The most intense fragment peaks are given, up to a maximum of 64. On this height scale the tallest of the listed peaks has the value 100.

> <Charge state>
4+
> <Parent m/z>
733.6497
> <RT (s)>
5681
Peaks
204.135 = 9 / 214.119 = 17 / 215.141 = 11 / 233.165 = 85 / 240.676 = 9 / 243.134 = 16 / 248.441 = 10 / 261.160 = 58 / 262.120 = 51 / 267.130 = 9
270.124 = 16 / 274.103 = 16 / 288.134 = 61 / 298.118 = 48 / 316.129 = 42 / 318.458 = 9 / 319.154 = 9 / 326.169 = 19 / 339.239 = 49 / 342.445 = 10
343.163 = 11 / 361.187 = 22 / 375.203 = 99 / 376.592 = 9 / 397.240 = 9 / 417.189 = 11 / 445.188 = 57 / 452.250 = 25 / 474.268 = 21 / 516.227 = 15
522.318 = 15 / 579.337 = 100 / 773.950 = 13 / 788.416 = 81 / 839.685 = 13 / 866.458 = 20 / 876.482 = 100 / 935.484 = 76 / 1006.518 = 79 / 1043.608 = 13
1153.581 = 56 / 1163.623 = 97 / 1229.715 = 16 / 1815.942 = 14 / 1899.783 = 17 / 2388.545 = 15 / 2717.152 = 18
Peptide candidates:
  IFNVVGESIDNLEPLKPSLTWPIH(+57.02)R [0.35]
  something else [0.65]
Measured neutral mass: 2930.570 Da
Ions assigned: 579.337 [y4] | 876.482 [b16-NH3(2+)] | 375.203 [b3] | 1163.623 [y9] | 233.165 [a2] | 261.160 [b2] | 445.188 [int. ESID] | 339.239 [int. PLK] | 361.187 [int. FNV] | 474.268 [b4] | 866.458 [y6] | 274.103 [int. GES] | 1043.608 [y17(2+)] | 343.163 [int. IDN]

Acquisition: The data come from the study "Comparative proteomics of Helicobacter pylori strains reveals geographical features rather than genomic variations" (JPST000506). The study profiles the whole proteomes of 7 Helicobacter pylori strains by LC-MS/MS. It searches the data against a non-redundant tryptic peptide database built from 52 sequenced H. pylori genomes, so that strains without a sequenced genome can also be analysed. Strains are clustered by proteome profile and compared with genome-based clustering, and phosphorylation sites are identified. Conditions of this sample: organism: Helicobacter pylori. The digest was prepared with trypsin.